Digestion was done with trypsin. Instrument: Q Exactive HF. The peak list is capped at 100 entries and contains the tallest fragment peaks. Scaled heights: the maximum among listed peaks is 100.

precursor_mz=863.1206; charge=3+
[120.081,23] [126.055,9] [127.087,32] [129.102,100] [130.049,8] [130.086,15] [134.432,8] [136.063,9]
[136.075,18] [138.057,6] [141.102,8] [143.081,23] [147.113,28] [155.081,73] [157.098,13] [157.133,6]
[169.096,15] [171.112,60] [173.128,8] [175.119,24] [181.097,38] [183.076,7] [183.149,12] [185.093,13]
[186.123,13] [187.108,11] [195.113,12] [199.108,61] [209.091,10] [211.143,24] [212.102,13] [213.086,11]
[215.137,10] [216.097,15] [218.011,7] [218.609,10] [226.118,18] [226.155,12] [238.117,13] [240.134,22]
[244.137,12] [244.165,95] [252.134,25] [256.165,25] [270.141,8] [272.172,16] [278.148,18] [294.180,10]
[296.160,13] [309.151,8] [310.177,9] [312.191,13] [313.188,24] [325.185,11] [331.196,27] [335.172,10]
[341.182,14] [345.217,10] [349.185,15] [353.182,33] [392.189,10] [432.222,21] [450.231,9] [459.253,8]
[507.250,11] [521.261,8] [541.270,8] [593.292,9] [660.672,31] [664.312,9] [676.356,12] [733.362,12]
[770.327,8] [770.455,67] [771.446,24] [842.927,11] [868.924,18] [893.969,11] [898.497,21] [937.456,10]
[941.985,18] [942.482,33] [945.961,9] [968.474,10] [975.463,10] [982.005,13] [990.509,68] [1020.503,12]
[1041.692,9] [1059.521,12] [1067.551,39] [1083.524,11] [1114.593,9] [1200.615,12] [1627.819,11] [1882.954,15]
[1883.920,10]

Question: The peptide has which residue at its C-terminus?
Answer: Lysine, i.e. K.

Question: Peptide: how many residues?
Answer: 27 residues.

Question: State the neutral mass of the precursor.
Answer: Using (m/z − 1.00728) × 3, the mass is 2586.340 Da.

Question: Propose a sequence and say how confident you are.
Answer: AALPTPGPPTGPASATSSQQPTRATPK
ID confidence: confident
Alternative assignments: none in contention

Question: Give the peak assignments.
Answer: 147.113 = y1; 244.165 = y2; 345.217 = y3; 770.455 = y7; 898.497 = y8; 1200.615 = y11; 1627.819 = y16; 842.927 = y17++; 1882.954 = y19; 941.985 = y19++; 990.509 = y20++; 1067.551 = y22++; 143.081 = b2; 256.165 = b3; 129.102 = y1-H2O; 130.086 = y1-NH3; 226.155 = y2-H2O; 982.005 = y20-NH3++; 226.118 = internal GPA; 252.134 = internal PGP; 278.148 = internal PTP-H2O; 294.180 = internal LPT-H2O; 296.160 = internal PTP; 312.191 = internal LPT; 349.185 = internal PGPP; 353.182 = internal PTPG; 450.231 = internal PTPGP; 942.482 = y19++ 13C